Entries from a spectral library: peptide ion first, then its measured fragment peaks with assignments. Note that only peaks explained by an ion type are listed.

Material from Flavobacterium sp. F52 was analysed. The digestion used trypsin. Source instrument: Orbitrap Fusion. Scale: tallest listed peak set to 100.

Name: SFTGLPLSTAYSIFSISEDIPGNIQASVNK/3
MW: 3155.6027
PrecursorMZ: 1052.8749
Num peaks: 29
229.119 3 internal DI
261.157 3 y(2)
336.156 4 b(3)
393.173 2 b(4)
447.263 6 y(4)
478.267 8 a(5)
488.251 6 b(5)-H2O
506.261 53 b(5)
514.279 60 y(10)²⁺
518.290 3 y(5)
570.820 11 y(11)²⁺
629.337 2 y(6)-NH3
646.349 10 y(6)
692.860 2 y(13)²⁺
716.394 7 b(7)
736.378 4 y(14)²⁺
759.436 7 y(7)
803.432 4 b(8)
900.971 6 y(17)-H2O²⁺
909.975 5 y(17)²⁺
930.494 2 y(9)
975.510 5 b(10)
1027.550 100 y(10)
1047.197 3 precursor-NH3³⁺
1091.555 3 y(20)²⁺
1138.588 4 b(11)
1326.178 5 y(25)²⁺
1338.713 3 b(13)
1471.726 3 y(14)
ID confidence: near certain

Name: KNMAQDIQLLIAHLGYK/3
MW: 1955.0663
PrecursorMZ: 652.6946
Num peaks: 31
401.205 8 b(7)²⁺
456.723 18 b(8)-NH3²⁺
457.776 12 y(8)²⁺
465.227 27 b(8)²⁺
480.278 16 y(4)
513.255 16 b(9)-NH3²⁺
514.321 23 y(9)²⁺
521.768 34 b(9)²⁺
522.267 34 b(9)²⁺ M+1
569.837 21 y(10)-NH3²⁺
573.285 35 b(5)
578.314 13 b(10)²⁺
617.337 62 y(5)
634.888 14 y(11)²⁺
647.015 42 precursor-NH3³⁺
688.307 96 b(6)
688.377 63 y(6)
692.405 14 y(12)²⁺
730.391 10 b(13)-NH3²⁺
756.424 14 y(13)²⁺
795.433 13 b(14)²⁺
801.387 58 b(7)
801.458 100 y(7)
823.944 8 b(15)²⁺
905.983 9 y(16)-NH3²⁺
914.487 27 y(16)²⁺
914.543 100 y(8)
929.445 48 b(8)
1027.632 30 y(9)
1042.538 22 b(9)
1155.700 10 y(10)
ID confidence: near certain

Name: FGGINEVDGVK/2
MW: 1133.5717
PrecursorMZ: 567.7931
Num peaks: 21
262.119 19 b(3)
303.203 11 y(3)
343.160 3 internal NEV
400.222 5 y(4)-H2O
414.195 6 internal GINE
418.228 13 y(4)
428.230 7 y(8)-H2O²⁺
456.246 4 internal INEV
472.220 7 b(5)-NH3
517.295 25 y(5)
590.290 4 a(6)
601.255 4 b(6)-NH3
618.285 4 b(6)
628.333 7 y(6)-H2O
646.337 38 y(6)
742.368 6 y(7)-H2O
743.351 12 y(7)-NH3
760.380 100 y(7)
873.461 22 y(8)
930.483 36 y(9)
987.508 71 y(10)
ID confidence: near certain

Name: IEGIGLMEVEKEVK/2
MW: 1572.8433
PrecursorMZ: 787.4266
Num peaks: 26
215.141 9 a(2)
243.137 13 b(2)
246.183 5 y(2)
300.157 37 b(3)
442.265 12 a(5)
470.256 20 b(5)
487.253 4 y(8)-H2O²⁺
496.259 5 y(8)²⁺
503.320 22 y(4)
555.351 4 a(6)
581.314 31 y(10)²⁺
583.343 7 b(6)
632.362 25 y(5)
637.852 20 y(11)²⁺
664.842 8 b(12)²⁺
666.363 100 y(12)²⁺
686.390 15 a(7)
714.388 7 b(7)
721.882 16 y(13)-H2O²⁺
730.884 53 y(13)²⁺
731.426 25 y(6)
778.423 23 precursor-H2O²⁺
860.471 35 y(7)
991.505 24 y(8)
1161.622 38 y(10)
1331.726 14 y(12)
ID confidence: near certain